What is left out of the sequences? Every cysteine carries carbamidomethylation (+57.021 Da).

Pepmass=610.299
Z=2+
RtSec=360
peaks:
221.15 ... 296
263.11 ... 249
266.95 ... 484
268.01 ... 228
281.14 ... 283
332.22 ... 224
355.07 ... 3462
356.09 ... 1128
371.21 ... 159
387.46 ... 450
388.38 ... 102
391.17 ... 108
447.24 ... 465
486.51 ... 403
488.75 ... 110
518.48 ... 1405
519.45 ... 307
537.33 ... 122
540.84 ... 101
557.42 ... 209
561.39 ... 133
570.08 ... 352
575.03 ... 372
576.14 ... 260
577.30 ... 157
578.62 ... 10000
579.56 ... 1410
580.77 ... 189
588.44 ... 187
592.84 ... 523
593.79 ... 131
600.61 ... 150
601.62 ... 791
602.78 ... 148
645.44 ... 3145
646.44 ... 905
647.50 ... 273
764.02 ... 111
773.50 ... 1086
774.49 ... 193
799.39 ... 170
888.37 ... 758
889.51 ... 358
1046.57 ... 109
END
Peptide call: ALM(ox)DKPCNVR
Posterior probability: 99%
Calculated monoisotopic mass: 1218.5849 Da | Matched intensity: 29% | Backbone bonds with an ion: 4 of 9 | Observed mass: 1218.583 Da | Order not shown by the fragments: A1-L2, P6-R10
Ions assigned:
mz,ion
332.22,b3
387.46,y6(2+)
447.24,b4
518.48,y8(2+)
557.42,b5-18
645.44,y5
646.44,y5 iso1
773.50,y6
774.49,y6 iso1
888.37,y7
889.51,y7 iso1

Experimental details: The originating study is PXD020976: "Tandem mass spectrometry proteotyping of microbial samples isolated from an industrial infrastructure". Microbial isolates from water of two industrial radionuclide storage pools were cultured and identified by tandem mass spectrometry proteotyping (phylopeptidomics). Each isolate proteome was analysed to determine its taxonomy, with no experimental comparison between conditions. The digest was prepared with trypsin. MS instrument: LTQ Orbitrap. MS2 resolution: low (0.5 m/z tolerance).